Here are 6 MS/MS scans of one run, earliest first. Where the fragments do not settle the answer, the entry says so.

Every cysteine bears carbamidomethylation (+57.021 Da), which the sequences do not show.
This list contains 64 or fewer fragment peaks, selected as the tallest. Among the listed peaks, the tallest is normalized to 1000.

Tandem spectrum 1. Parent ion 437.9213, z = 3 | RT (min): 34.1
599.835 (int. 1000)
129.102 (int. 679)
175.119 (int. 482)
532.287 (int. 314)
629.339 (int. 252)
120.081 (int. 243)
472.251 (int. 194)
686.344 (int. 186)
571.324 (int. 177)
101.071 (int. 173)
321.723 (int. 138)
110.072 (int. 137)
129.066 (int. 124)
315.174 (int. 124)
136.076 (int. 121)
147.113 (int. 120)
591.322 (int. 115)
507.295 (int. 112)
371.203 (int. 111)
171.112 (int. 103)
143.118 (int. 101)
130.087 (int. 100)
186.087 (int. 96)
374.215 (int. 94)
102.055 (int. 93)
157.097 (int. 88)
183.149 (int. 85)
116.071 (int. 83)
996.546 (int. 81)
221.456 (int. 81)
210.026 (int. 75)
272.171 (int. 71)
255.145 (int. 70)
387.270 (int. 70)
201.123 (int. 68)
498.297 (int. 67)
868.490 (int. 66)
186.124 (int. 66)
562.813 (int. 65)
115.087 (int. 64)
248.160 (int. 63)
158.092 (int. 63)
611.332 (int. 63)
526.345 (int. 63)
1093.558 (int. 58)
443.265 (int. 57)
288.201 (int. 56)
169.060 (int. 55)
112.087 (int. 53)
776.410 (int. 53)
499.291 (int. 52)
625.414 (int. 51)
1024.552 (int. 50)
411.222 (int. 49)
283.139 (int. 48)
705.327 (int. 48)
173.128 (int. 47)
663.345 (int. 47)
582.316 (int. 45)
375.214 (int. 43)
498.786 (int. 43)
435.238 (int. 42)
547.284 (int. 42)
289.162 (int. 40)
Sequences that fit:
1. IGQQNEVRVLR (prob. 0.99)
Modified residues: none
Monoisotopic mass: 1310.7419 Da
Observed mass: 1310.742 Da
Matched peaks: [(101.071, "Imm-Q"), (102.055, "Imm-E"), (112.087, "Imm-R-NH3"), (143.118, "a2"), (158.092, "y1-NH3"), (171.112, "b2"), (175.119, "y1"), (288.201, "y2"), (321.723, "y5 2+"), (387.270, "y3"), (443.265, "y7 2+"), (498.786, "y8-NH3 2+"), (499.291, "y8-NH3 2+ 13C"), (507.295, "y8 2+"), (526.345, "y4-NH3"), (562.813, "y9-NH3 2+"), (571.324, "y9 2+"), (591.322, "y10-NH3 2+"), (599.835, "y10 2+"), (625.414, "y5-NH3"), (868.490, "y7-NH3"), (1024.552, "b9")]

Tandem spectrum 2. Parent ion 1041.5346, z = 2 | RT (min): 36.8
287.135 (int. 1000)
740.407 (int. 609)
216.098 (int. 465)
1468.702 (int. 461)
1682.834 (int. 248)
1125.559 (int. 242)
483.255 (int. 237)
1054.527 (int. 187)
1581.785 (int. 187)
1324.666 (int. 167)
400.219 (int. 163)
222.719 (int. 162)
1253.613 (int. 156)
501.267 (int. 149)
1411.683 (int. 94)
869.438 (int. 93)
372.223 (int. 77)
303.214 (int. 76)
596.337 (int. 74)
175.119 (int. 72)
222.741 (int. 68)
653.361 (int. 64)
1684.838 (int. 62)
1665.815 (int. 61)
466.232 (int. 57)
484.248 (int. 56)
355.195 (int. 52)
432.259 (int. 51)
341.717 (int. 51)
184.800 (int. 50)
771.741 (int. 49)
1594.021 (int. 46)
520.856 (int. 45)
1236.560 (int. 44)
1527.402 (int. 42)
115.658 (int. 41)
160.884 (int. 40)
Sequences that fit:
1. TNAITLGSAQAGQEPGPGEKR (prob. 0.99)
Modified residues: none
Monoisotopic mass: 2081.0501 Da
From protein: Ras-related protein Rab-25 (RAB25, P57735)
Observed mass: 2081.055 Da
Matched peaks: [(175.119, "y1"), (216.098, "b2"), (287.135, "b3"), (303.214, "y2"), (372.223, "a4"), (400.219, "b4"), (432.259, "y3"), (483.255, "b5-H2O"), (484.248, "b5-NH3"), (501.267, "b5"), (596.337, "b6-H2O"), (653.361, "b7-H2O"), (740.407, "y7"), (869.438, "y8"), (1054.527, "y10"), (1125.559, "y11"), (1253.613, "y12"), (1324.666, "y13"), (1411.683, "y14"), (1468.702, "y15"), (1581.785, "y16"), (1665.815, "y17-NH3"), (1682.834, "y17")]

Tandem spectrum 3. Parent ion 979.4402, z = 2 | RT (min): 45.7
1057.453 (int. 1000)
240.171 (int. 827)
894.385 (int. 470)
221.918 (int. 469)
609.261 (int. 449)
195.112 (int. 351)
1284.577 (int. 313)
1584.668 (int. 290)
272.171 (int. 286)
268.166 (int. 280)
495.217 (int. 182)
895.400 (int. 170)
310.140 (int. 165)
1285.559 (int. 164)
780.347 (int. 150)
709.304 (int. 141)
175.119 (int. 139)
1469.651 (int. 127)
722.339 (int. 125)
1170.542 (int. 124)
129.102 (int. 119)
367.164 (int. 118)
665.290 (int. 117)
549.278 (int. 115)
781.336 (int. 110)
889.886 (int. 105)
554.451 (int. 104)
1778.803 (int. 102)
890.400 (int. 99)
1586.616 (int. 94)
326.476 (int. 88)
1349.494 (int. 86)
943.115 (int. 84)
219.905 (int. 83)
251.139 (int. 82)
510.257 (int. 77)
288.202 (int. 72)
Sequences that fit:
1. [+42.0106]-M[+15.9949]ALDGQNIYNACCTLR (prob. 0.90)
Modified residues: acetylation on the N-terminus and oxidation on M1
Monoisotopic mass: 1956.8492 Da
From protein: Polypyrimidine tract-binding protein 3 (PTBP3, O95758)
Observed mass: 1956.866 Da
Matched peaks: [(175.119, "y1"), (288.202, "y2"), (549.278, "y4"), (709.304, "y5"), (780.347, "y6"), (894.385, "y7"), (1057.453, "y8"), (1170.542, "y9"), (1284.577, "y10"), (1469.651, "y12"), (1584.668, "y13")]

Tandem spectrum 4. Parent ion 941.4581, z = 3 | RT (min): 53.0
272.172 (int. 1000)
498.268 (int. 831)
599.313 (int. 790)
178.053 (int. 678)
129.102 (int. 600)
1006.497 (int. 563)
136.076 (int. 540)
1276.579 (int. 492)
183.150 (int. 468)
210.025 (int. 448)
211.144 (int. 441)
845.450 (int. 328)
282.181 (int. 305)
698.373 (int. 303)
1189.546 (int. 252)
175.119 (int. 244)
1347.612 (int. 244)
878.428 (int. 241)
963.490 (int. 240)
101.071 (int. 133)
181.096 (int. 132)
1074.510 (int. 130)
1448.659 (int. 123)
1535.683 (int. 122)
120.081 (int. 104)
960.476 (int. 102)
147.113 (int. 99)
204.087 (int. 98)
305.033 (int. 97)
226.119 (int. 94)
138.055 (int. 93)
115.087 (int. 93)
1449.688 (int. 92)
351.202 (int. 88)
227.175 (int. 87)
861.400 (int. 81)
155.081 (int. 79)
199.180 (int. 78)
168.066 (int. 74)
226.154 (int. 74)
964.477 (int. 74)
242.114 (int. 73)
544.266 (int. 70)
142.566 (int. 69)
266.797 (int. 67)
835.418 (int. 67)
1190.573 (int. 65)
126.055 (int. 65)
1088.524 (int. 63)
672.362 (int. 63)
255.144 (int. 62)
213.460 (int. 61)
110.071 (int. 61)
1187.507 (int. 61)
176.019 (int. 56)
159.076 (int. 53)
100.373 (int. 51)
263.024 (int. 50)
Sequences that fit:
1. KPSTGSRYQ[+0.9840]PLASTASDNDFVTPEPR (prob. 0.80)
2. KPSTGSR[+0.9840]YQPLASTASDNDFVTPEPR (prob. 0.15)
These differ only in where the modification sits.
From protein: Condensin complex subunit 1 (NCAPD2, Q15021)
Observed mass: 2821.352 Da
Matched peaks (first sequence): [(120.081, "Imm-F"), (136.076, "Imm-Y"), (159.076, "int(TG)"), (175.119, "y1"), (183.150, "int(PL-CO)"), (211.144, "int(PL)"), (226.154, "b2"), (255.144, "y2-NH3"), (272.172, "y2"), (282.181, "int(PLA)"), (498.268, "y4"), (599.313, "y5"), (698.373, "y6"), (845.450, "y7"), (960.476, "y8"), (1006.497, "b9"), (1074.510, "y9"), (1189.546, "y10"), (1276.579, "y11"), (1347.612, "y12"), (1448.659, "y13"), (1535.683, "y14")]

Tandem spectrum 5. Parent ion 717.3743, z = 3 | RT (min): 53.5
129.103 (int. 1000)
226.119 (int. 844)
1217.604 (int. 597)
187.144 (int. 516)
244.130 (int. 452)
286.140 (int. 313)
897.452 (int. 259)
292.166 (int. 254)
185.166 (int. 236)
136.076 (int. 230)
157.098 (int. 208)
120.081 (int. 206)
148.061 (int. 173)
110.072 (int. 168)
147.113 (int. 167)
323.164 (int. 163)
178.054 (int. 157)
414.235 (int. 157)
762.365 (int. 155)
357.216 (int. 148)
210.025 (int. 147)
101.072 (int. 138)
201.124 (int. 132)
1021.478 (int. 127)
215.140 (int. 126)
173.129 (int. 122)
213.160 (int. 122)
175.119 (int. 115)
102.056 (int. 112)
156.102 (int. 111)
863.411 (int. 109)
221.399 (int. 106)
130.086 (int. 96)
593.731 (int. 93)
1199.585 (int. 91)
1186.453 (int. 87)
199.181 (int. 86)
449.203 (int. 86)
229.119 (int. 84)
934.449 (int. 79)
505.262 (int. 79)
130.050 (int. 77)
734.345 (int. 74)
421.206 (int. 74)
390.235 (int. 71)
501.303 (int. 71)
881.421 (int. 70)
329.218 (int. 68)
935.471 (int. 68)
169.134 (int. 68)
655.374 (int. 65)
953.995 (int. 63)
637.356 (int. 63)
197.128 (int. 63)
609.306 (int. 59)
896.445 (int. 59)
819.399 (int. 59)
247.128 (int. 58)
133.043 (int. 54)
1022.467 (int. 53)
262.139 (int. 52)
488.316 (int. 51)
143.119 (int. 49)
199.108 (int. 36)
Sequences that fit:
1. [+43.0058]-SLIGVEYKPVSATGAEDKDK (prob. 0.99)
Modified residues: carbamylation on the N-terminus
Monoisotopic mass: 2149.0903 Da
From protein: Bifunctional glutamate/proline--tRNA ligase (EPRS1, P07814)
Observed mass: 2149.101 Da
Matched peaks: [(102.056, "Imm-E"), (129.103, "y1-H2O"), (130.086, "y1-NH3"), (136.076, "Imm-Y"), (147.113, "y1"), (226.119, "b2-H2O"), (244.130, "b2"), (262.139, "y2"), (286.140, "int(GVE)"), (329.218, "a3"), (357.216, "b3"), (390.235, "y3"), (414.235, "b4"), (421.206, "int(EYK)"), (449.203, "int(GVEY)"), (505.262, "y4"), (609.306, "y12 2+"), (762.365, "y7"), (819.399, "y15 2+"), (863.411, "y8"), (897.452, "y17 2+"), (934.449, "y9"), (953.995, "y18 2+"), (1021.478, "y10"), (1199.585, "y12-H2O"), (1217.604, "y12")]

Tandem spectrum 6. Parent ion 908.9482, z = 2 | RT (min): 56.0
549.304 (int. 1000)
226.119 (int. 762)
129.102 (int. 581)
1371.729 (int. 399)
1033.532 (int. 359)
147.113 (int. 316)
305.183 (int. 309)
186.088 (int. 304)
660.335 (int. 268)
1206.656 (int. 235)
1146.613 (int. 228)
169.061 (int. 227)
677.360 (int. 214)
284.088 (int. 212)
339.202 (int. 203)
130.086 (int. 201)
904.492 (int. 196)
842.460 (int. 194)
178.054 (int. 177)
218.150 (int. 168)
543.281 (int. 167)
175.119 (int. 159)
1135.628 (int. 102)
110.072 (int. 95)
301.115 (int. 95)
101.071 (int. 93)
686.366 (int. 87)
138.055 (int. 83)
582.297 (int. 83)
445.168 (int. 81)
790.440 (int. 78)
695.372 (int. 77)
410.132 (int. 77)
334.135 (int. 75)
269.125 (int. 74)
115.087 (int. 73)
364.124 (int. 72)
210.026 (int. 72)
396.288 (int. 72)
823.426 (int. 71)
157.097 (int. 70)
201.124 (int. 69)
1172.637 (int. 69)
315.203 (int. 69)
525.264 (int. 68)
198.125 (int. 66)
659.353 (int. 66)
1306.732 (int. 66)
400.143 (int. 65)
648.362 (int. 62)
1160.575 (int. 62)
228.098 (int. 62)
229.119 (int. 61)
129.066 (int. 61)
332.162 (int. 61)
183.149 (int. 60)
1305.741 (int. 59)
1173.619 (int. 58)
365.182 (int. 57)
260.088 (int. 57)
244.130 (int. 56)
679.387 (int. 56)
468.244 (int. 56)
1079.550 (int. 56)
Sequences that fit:
1. GQDGSPQIENIQPFSAK with an M+1 precursor (prob. 0.90)
Modified residues: none
Monoisotopic mass: 1814.8799 Da
From protein: Signal transducer and activator of transcription 6 (STAT6, P42226)
Observed mass: 1815.882 Da (M+1 peak)
Matched peaks: [(101.071, "Imm-Q"), (129.102, "y1-H2O"), (130.086, "y1-NH3"), (147.113, "y1"), (169.061, "b2-NH3"), (186.088, "b2"), (198.125, "int(PQ-CO)"), (201.124, "y2-NH3"), (218.150, "y2"), (226.119, "int(PQ)"), (260.088, "int(DGS)"), (284.088, "b3-NH3"), (301.115, "b3"), (305.183, "y3"), (332.162, "int(PFS)"), (339.202, "int(PQI)"), (445.168, "b5"), (468.244, "int(PQIE)"), (549.304, "y5"), (659.353, "y6-H2O"), (660.335, "y6-NH3"), (677.360, "y6"), (686.366, "y12 2+"), (695.372, "int(PQIENI)"), (790.440, "y7"), (904.492, "y8"), (1033.532, "y9"), (1146.613, "y10"), (1371.729, "y12")]

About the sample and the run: Origin (species): Homo sapiens. Experimental condition: material: colon tissue; method: LC-MS/MS, Q Exactive HF. The proteins were cleaved with trypsin. The experiment used HCD for fragmentation.